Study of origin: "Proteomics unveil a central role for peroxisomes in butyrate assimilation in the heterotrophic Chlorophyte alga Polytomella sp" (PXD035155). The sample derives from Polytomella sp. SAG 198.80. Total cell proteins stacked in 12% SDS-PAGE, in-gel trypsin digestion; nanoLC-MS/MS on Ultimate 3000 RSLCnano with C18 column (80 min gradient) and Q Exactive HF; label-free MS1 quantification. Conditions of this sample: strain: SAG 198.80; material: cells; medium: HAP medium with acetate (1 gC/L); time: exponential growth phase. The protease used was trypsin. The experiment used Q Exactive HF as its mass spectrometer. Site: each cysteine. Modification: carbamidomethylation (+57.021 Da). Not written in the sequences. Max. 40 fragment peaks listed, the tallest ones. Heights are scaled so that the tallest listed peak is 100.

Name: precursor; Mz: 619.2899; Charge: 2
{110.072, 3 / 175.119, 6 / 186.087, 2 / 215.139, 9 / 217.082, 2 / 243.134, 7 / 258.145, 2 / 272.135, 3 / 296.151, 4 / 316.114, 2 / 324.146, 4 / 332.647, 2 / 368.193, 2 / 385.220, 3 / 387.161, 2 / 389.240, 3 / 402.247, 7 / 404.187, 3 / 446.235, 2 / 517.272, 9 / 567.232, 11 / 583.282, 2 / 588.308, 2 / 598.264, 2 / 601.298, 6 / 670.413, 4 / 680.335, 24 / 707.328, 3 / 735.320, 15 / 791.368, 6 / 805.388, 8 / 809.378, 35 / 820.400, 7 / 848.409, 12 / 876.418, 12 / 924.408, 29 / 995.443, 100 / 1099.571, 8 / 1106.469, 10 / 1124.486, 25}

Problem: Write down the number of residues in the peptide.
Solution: 10 residues long.

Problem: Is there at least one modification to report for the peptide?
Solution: Modifications to report: none.

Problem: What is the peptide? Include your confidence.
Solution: LEADEYLNDR (prob. 99%)

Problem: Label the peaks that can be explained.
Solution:
- 175.119: y1 +R
- 404.187: y3 +ND
- 517.272: y4 +L
- 680.335: y5 +Y
- 809.378: y6 +E
- 924.408: y7 +D
- 995.443: y8 +A
- 1124.486: y9 +E
- 243.134: b2 +LE
- 272.135: y2-18
- 387.161: y3-17
- 791.368: y6-18
- 1106.469: y9-18
- 215.139: a2
- 316.114: int(EAD)

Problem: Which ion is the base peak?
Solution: Ion y8 is the peak at m/z 995.443: the last 8 residues (ADEYLNDR), charge 1+.

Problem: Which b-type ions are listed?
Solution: b2.